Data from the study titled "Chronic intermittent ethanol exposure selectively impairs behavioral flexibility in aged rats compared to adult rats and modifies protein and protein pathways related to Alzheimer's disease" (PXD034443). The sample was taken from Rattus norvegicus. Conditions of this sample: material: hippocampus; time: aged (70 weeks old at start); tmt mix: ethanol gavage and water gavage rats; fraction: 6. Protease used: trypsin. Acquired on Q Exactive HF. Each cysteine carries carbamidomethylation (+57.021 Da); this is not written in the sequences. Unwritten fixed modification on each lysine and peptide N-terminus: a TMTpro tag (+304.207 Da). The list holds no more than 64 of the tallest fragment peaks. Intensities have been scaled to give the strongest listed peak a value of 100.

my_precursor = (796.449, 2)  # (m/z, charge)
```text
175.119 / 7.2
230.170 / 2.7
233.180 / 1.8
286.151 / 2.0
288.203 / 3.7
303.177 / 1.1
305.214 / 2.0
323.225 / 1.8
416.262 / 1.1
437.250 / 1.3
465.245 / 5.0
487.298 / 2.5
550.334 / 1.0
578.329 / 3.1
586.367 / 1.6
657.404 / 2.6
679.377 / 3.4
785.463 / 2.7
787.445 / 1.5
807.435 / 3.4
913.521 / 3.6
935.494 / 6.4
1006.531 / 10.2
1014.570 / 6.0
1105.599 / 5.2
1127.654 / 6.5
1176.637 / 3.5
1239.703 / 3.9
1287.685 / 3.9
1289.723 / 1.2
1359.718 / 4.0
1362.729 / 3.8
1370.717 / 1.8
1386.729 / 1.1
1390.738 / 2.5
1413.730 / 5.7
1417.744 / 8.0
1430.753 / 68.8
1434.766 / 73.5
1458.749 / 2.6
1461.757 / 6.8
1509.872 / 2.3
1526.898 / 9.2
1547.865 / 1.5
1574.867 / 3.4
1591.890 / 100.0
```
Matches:
1. CLTQQAVALQR	secure, 99%
PTMs: only the fixed ones
Chemical formula: C61[13C]7H119N19[15N]2O20S
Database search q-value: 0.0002
From protein: Clustered mitochondria protein homolog (Cluh, A0A0U1RRV5)
Position in protein: 1236-1246
Organism: Rattus norvegicus
Precursor neutral mass: 1590.883 Da
Stretches of unproven order: none
Peak assignments:
| m/z | ion |
|---|---|
| 175.119 | y1 |
| 303.177 | y2 |
| 416.262 | y3 |
| 487.298 | y4 |
| 586.367 | y5 |
| 657.404 | y6 |
| 785.463 | y7 |
| 913.521 | y8 |
| 1014.570 | y9 |
| 1127.654 | y10 |
| 465.245 | b1 |
| 578.329 | b2 |
| 679.377 | b3 |
| 807.435 | b4 |
| 935.494 | b5 |
| 1006.531 | b6 |
| 1105.599 | b7 |
| 1176.637 | b8 |
| 1289.723 | b9 |
| 286.151 | y2-17 |
| 437.250 | a1 |
| 550.334 | a2 |
| 787.445 | parent-18(2+) |
| 1591.890 | parent |
| 305.214 | tag ion |